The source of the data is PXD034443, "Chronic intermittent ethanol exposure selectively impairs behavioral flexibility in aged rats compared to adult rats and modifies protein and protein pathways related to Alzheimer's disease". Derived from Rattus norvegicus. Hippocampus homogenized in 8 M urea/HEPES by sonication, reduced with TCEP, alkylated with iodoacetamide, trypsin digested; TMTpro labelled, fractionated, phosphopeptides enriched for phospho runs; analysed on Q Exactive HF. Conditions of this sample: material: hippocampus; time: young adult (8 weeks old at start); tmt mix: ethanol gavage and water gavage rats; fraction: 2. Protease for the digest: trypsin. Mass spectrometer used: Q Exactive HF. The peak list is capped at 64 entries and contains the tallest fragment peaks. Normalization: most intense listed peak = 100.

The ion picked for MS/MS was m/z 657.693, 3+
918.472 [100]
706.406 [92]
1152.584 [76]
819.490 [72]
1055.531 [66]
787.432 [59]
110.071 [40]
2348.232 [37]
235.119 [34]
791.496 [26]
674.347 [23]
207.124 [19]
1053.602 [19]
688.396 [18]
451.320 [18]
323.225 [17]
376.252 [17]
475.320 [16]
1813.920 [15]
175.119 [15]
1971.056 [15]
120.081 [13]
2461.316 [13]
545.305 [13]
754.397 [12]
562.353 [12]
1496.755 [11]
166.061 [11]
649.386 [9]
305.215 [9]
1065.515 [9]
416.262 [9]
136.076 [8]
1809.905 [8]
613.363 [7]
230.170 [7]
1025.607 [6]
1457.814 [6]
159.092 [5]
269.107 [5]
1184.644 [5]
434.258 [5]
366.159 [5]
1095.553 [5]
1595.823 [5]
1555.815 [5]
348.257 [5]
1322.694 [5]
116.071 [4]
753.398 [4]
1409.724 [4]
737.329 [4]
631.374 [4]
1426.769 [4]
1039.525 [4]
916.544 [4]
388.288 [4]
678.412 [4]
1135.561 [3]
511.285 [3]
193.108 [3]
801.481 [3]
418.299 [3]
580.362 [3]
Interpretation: (+304.21)-AVSSGLPHMIEELQR
Reliability: 99%
Matched intensity: 79% | Backbone bonds with an ion: 13 of 14 | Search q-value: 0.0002 | Neutral mass: 1970.057 Da | Residues whose order the peaks leave open: L13-Q14
Fragment annotation: y1+ (175.119), y3+ (416.262), y4+ (545.305), y5+ (674.347), y6+ (787.432), y7+ (918.472), y8+ (1055.531), y9+ (1152.584), y11+ (1322.694), y12+ (1409.724), y13+ (1496.755), y14+ (1595.823), b1+ (376.252), b2+ (475.320), b3+ (562.353), b4+ (649.386), b5+ (706.406), b6+ (819.490), b7+ (916.544), b8+ (1053.602), b9+ (1184.644), b11+ (1426.769), b12+ (1555.815), y9-NH3+ (1135.561), b4-H2O+ (631.374), b5-H2O+ (688.396), b6-H2O+ (801.481), a1+ (348.257), a5+ (678.412), a6+ (791.496), a8+ (1025.607), parent+ (1971.056), int(PH-CO) (207.124), int(PH) (235.119), int(HM) (269.107), int(PHM) (366.159), int(PHMIEE) (737.329), imm. H (110.071), whole tag (305.215)